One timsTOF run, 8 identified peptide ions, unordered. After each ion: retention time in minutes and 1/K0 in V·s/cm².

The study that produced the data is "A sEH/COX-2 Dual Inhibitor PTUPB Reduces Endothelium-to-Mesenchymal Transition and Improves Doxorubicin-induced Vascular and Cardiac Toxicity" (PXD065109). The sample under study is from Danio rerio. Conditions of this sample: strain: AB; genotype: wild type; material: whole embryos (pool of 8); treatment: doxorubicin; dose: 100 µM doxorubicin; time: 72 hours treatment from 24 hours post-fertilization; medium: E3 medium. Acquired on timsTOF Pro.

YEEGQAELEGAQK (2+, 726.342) RT 53.9 min; 1/K0 = 0.956
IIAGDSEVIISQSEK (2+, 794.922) RT 60.5 min; 1/K0 = 0.999
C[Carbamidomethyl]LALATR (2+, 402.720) RT 27.4 min; 1/K0 = 0.747
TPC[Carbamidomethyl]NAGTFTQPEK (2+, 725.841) RT 55.4 min; 1/K0 = 0.969
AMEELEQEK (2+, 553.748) RT 24.5 min; 1/K0 = 0.847
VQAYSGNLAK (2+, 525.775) RT 24.4 min; 1/K0 = 0.835
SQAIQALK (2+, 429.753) RT 25.4 min; 1/K0 = 0.759
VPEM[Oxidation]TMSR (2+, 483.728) RT 54.6 min; 1/K0 = 0.789